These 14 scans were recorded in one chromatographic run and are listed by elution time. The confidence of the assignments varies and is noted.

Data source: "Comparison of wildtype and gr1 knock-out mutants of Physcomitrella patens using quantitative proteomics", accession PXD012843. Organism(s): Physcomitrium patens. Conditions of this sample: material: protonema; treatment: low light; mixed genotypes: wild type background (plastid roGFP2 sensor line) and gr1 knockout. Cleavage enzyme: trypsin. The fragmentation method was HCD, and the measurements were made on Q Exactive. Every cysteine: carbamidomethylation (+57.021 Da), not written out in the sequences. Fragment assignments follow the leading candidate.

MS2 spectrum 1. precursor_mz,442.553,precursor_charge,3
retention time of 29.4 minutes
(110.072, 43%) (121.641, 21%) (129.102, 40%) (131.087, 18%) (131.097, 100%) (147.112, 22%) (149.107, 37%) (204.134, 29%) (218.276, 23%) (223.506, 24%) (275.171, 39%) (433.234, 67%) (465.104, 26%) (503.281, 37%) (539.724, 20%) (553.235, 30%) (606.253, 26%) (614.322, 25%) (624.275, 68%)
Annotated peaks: 147.112 (y1); 204.134 (y2); 275.171 (y3); 503.281 (y5); 553.235 (b6); 624.275 (b7); 129.102 (y1-H2O); 110.072 (Imm-H)
ID: AAHSADAAQVEAGK
Certainty: good
Calculated monoisotopic mass: 1324.6371 Da

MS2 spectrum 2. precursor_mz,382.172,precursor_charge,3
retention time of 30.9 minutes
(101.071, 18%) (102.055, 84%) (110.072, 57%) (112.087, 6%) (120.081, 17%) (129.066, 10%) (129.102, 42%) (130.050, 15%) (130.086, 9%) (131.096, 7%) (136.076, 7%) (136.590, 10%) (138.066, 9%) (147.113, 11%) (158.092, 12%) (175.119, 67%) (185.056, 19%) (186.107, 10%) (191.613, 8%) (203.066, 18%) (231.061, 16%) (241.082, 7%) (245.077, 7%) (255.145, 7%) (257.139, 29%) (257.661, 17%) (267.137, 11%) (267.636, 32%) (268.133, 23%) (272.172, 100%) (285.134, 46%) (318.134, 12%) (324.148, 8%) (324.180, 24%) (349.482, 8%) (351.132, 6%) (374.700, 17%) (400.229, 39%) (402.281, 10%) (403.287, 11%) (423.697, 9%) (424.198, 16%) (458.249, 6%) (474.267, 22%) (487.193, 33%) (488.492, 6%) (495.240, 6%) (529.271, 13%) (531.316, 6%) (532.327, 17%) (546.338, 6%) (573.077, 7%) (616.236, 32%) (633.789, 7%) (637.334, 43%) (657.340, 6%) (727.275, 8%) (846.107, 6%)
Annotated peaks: 175.119 (y1); 272.172 (y2); 136.590 (y2++); 400.229 (y3); 529.271 (y4); 285.134 (b2); 487.193 (b4); 616.236 (b5); 158.092 (y1-NH3); 255.145 (y2-NH3); 257.139 (a2); 185.056 (int SD-H2O); 203.066 (int SD); 245.077 (int DE); 101.071 (Imm-Q); 102.055 (Imm-E); 110.072 (Imm-H); 112.087 (Imm-R-NH3); 120.081 (Imm-F)
ID: HFSDEEQPR
Certainty: firm
Calculated monoisotopic mass: 1143.4945 Da

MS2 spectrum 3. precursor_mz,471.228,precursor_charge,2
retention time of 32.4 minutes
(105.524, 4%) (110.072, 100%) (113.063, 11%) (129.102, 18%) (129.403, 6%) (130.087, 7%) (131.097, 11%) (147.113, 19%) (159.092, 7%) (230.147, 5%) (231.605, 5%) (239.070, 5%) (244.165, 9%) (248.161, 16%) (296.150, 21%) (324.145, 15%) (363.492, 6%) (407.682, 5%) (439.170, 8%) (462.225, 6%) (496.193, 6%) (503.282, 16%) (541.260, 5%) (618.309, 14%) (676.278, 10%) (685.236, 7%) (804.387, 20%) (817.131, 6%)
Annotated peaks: 147.113 (y1); 248.161 (y2); 503.282 (y5); 618.309 (y6); 804.387 (y7); 324.145 (b2); 439.170 (b3); 496.193 (b4); 129.102 (y1-H2O); 130.087 (y1-NH3); 230.147 (y2-H2O); 676.278 (b6-H2O); 296.150 (a2); 462.225 (parent-H2O++); 110.072 (Imm-H); 159.092 (Imm-W)
ID: HWDGPTTK
Certainty: firm
Calculated monoisotopic mass: 940.4403 Da

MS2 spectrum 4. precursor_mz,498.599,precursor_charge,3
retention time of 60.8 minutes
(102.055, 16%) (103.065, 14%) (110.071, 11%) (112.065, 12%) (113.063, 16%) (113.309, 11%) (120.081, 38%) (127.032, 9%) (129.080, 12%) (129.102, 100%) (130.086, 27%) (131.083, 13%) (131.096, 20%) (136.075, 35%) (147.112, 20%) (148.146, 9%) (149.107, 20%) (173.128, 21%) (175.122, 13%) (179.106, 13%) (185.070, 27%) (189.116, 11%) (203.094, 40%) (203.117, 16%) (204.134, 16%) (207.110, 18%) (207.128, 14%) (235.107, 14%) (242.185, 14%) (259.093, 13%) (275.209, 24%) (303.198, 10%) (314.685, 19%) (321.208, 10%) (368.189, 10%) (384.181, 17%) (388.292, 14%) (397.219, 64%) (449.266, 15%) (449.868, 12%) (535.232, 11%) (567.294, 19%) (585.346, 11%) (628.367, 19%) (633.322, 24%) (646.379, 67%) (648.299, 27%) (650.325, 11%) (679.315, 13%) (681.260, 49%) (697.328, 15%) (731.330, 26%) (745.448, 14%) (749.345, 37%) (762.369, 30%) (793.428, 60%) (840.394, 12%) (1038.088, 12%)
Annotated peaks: 147.112 (y1); 275.209 (y2); 388.292 (y3); 646.379 (y5); 745.448 (y6); 648.299 (b5); 749.345 (b6); 129.102 (y1-H2O); 130.086 (y1-NH3); 628.367 (y5-H2O); 314.685 (y5-H2O++); 120.081 (b2-H2O++); 368.189 (b3-H2O); 731.330 (b6-H2O); 102.055 (Imm-E)
ID: KQEFDTVEEIKK
Certainty: firm
Calculated monoisotopic mass: 1492.7773 Da

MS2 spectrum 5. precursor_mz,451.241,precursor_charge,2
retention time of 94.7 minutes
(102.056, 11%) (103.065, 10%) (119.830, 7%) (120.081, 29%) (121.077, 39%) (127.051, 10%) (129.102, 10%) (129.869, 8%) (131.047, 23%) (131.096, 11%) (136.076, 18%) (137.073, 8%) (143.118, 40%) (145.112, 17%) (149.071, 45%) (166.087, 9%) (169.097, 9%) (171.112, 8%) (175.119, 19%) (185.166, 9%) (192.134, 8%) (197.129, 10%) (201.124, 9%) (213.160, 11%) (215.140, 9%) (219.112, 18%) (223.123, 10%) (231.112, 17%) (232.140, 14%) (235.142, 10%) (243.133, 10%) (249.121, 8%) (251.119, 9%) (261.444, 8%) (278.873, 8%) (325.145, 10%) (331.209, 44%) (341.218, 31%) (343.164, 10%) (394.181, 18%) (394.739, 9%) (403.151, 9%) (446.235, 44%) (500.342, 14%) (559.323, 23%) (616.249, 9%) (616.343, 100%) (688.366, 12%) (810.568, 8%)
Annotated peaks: 175.119 (y1); 232.140 (y2); 331.209 (y3); 446.235 (y4); 559.323 (y5); 616.343 (y6); 343.164 (b4); 325.145 (b4-H2O)
ID: GDLGIDVGR
Certainty: firm
Calculated monoisotopic mass: 900.4665 Da

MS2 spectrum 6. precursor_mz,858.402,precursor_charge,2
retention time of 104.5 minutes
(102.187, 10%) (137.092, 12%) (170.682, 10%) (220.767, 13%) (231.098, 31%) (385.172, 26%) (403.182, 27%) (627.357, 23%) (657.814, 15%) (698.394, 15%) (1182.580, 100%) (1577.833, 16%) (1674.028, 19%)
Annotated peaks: 627.357 (y6); 698.394 (y7); 1182.580 (y11); 231.098 (b2); 403.182 (b4); 385.172 (b4-H2O)
ID: TEATMPEEEAPANLGR
Certainty: good
Calculated monoisotopic mass: 1714.7832 Da

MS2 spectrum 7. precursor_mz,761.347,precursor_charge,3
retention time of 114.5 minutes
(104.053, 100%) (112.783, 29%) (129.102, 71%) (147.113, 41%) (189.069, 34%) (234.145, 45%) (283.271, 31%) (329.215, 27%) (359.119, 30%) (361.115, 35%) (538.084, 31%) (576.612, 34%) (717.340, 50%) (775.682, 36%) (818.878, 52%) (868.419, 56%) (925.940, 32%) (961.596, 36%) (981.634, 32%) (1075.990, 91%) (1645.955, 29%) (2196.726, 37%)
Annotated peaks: 147.113 (y1); 234.145 (y2); 868.419 (y15++); 925.940 (y16++); 1075.990 (y19++); 189.069 (b2); 129.102 (y1-H2O); 329.215 (y3-H2O); 359.119 (int DQD); 104.053 (Imm-M)
ID: MGDQDVEVTEEKMDEAQLSK
Certainty: good
Calculated monoisotopic mass: 2281.0090 Da

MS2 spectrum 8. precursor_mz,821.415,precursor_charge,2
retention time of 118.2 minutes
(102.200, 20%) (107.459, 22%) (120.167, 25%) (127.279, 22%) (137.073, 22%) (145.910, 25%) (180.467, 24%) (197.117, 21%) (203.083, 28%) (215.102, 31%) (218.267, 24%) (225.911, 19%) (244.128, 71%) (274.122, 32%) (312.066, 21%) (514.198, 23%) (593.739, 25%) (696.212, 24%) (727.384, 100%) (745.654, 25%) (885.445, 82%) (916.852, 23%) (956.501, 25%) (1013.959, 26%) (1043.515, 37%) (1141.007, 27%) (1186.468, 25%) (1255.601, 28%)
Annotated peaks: 727.384 (y9); 885.445 (y11); 956.501 (y12); 1043.515 (y13); 215.102 (b2)
ID: DVIAEASAGTPGGGGLGGR
Certainty: good
Calculated monoisotopic mass: 1640.8118 Da

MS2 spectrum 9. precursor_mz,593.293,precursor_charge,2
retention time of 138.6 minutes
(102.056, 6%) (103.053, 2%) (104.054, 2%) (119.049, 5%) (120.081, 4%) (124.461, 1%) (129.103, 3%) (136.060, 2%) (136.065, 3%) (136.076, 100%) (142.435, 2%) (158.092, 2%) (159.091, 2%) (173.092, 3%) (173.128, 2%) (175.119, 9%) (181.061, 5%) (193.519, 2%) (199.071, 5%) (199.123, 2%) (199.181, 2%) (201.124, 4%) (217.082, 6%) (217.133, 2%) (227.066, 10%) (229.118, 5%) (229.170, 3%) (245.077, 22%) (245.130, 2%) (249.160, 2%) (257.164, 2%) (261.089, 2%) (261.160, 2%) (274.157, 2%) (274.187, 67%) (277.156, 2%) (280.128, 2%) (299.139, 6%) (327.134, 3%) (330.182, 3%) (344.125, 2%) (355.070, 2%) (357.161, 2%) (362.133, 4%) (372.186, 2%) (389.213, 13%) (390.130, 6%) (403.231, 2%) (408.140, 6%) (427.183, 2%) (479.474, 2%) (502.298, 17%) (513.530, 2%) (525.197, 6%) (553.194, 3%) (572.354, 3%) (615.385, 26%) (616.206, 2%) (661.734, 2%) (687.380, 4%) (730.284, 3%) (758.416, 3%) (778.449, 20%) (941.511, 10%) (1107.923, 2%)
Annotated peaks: 175.119 (y1); 274.187 (y2); 389.213 (y3); 502.298 (y4); 615.385 (y5); 778.449 (y6); 941.511 (y7); 245.077 (b2); 408.140 (b3); 158.092 (y1-NH3); 257.164 (y2-NH3); 372.186 (y3-NH3); 227.066 (b2-H2O); 390.130 (b3-H2O); 553.194 (b4-H2O); 102.056 (a1); 217.082 (a2); 201.124 (int ID-CO); 229.118 (int ID); 249.160 (int YL-CO); 277.156 (int YL); 299.139 (int YY-CO); 327.134 (int YY); 136.076 (Imm-Y)
ID: EDYYLIDVR
Certainty: firm
Calculated monoisotopic mass: 1184.5714 Da

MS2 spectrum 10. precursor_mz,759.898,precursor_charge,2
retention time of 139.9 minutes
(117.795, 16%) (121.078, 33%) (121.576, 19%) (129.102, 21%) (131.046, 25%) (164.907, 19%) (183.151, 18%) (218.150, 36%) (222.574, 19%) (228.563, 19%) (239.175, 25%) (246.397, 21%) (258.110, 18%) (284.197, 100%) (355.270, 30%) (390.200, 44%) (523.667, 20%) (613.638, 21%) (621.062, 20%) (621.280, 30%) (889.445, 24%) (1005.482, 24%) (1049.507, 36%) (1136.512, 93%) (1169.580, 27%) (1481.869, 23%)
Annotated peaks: 218.150 (y2); 390.200 (y4); 889.445 (y9); 1049.507 (y10); 1136.512 (y11); 284.197 (b3); 129.102 (y1-H2O)
ID: LGLVSCADTIVGDAK
Certainty: good
Calculated monoisotopic mass: 1517.7759 Da

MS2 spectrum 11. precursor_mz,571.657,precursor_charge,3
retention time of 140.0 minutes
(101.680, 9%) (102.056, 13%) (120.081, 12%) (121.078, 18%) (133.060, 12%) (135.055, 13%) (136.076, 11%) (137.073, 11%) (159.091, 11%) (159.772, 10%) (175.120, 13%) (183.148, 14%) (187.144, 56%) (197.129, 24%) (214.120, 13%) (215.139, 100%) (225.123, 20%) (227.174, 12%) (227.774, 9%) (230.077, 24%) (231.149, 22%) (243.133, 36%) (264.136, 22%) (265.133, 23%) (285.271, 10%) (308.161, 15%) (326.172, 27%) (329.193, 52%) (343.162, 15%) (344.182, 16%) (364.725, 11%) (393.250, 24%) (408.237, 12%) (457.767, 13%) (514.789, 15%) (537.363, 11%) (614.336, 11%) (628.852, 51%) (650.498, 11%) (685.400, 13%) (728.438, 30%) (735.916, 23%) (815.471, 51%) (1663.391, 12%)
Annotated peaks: 175.120 (y1); 329.193 (y3); 728.438 (y7); 364.725 (y7++); 815.471 (y8); 408.237 (y8++); 457.767 (y9++); 514.789 (y10++); 628.852 (y12++); 685.400 (y13++); 735.916 (y14++); 243.133 (b2); 344.182 (b3); 225.123 (b2-H2O); 326.172 (b3-H2O); 102.056 (a1); 215.139 (a2); 214.120 (int NV); 227.174 (int IL); 230.077 (int DN); 343.162 (int LDN)
ID: ELTILDNVSGTLKPGR
Certainty: firm
Calculated monoisotopic mass: 1711.9468 Da

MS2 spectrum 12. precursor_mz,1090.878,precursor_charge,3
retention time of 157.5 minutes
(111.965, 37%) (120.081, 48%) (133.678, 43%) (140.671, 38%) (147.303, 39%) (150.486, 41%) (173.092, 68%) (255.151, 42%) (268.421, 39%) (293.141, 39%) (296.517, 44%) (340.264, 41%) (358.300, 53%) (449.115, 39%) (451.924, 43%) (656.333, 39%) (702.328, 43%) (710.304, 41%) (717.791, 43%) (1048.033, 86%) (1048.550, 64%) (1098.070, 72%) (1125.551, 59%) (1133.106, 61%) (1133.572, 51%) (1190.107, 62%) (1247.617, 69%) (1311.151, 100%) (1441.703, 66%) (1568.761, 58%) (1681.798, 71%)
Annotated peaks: 1125.551 (y9); 656.333 (y11++); 1568.761 (y14); 1048.033 (y20++); 1133.106 (y22++); 1190.107 (y23++); 1311.151 (y25++); 1441.703 (y28++); 173.092 (b2); 293.141 (y2-NH3); 120.081 (Imm-F)
ID: TASEGGFQNNAVATAAVLDAASVEVNGRPYYK
Certainty: good
Calculated monoisotopic mass: 3269.5953 Da

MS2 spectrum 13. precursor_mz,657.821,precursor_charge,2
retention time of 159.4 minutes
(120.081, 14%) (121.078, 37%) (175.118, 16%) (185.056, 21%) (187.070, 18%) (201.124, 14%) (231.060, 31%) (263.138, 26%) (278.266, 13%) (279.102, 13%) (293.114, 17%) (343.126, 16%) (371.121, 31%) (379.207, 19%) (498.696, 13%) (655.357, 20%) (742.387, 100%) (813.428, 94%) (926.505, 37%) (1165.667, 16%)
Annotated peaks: 175.118 (y1); 379.207 (y3); 655.357 (y5); 742.387 (y6); 813.428 (y7); 926.505 (y8); 231.060 (b2); 371.121 (b4-H2O); 120.081 (Imm-F)
ID: DDGTLASYIGFR
Certainty: firm
Calculated monoisotopic mass: 1313.6252 Da

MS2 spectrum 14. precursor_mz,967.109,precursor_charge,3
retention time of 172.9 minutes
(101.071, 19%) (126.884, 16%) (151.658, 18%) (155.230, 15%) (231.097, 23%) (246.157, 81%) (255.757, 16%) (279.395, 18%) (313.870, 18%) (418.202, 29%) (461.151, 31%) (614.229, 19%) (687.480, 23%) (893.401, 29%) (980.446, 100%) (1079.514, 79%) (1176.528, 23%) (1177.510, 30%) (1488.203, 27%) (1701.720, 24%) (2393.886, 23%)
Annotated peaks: 246.157 (y2); 418.202 (y4); 980.446 (y9); 1079.514 (y10); 231.097 (int TE); 461.151 (int TEDD)
ID: AASEGPMNGILGYTEDDVVSNDFVGDAR
Certainty: tentative